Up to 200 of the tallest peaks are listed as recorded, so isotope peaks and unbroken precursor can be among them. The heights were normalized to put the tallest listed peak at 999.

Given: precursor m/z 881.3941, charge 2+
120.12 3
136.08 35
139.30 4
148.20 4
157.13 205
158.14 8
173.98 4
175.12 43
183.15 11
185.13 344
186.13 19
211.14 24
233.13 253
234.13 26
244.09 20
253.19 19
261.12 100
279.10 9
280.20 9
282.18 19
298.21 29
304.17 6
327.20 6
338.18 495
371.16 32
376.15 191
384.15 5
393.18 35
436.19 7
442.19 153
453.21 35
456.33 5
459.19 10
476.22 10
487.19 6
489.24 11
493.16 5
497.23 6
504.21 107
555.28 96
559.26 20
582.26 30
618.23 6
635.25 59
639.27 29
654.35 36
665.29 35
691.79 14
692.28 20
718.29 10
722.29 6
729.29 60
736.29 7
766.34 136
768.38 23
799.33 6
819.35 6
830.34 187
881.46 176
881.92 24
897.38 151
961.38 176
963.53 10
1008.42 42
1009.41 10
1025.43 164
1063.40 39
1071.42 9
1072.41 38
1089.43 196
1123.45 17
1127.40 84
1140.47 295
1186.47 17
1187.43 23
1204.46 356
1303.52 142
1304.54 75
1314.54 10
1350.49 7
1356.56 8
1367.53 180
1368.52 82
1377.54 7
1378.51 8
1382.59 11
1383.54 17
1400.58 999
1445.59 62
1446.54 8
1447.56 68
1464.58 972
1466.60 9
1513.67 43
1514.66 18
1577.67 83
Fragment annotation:
* 1400.58 = y11-CH4SO
* 1464.58 = y11
* 338.18 = y2
* 1204.46 = y9
* 185.13 = b2
* 1140.47 = y9-CH4SO
* 233.13 = internal-PY-CO
* 157.13 = a2
* 1089.43 = y8
* 376.15 = internal-PYD
* 830.34 = y6
* 1367.53 = y10
* 961.38 = y7
* 1025.43 = y8-CH4SO
* 897.38 = y7-CH4SO
* 1303.52 = y10-CH4SO
* 766.34 = y6-CH4SO
* 504.21 = internal-PYDQ
* 261.12 = internal-PY
* 1577.67 = y12
* 1304.54 = y10-CH4SO isotope
* 1447.56 = y11-NH3
* 729.29 = y5
* 635.25 = internal-PYDQM
* 175.12 = y1
* 1513.67 = y12-CH4SO
* 1072.41 = y8-NH3
* 136.08 = Y immonium
* 665.29 = y5-CH4SO
* 453.21 = y3
* 582.26 = y4
* 298.21 = b3
* 234.13 = internal-PY-CO isotope
* 211.14 = internal-LP
* 1187.43 = y9-NH3
* 244.09 = internal-DQ
* 186.13 = b2 isotope
* 1514.66 = y12-CH4SO isotope
* 489.24 = internal-LPYD
* 183.15 = internal-LP-CO
* 280.20 = b3-H2O
* 1071.42 = y8-H2O
* 279.10 = internal-YD
* 158.14 = a2 isotope
Best match: ALLPYDQMTM(ox)EDYR, 99%
Chemical formula: C76H116N18O26S2 | Calculated monoisotopic mass: 1760.7750 Da | Intensity explained: 84% | Cleavages seen: 12 of 13 | Source protein: ATP synthase subunit d, mitochondrial (LOC113498054, A0A7E5W0A6) | Residues: 123-136 | Order not shown by the fragments: A1-L2

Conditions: The study's record names Spodoptera frugiperda and Trichoplusia ni. Conditions of this sample: strain: High Five; material: cells; extract: tryptic peptides, high pH reversed-phase prefractionated; method: MaxQuant Andromeda peak list, HCD FTMS. Protease for the digest: trypsin. The software merged each recognised isotope cluster into one peak at charge 1.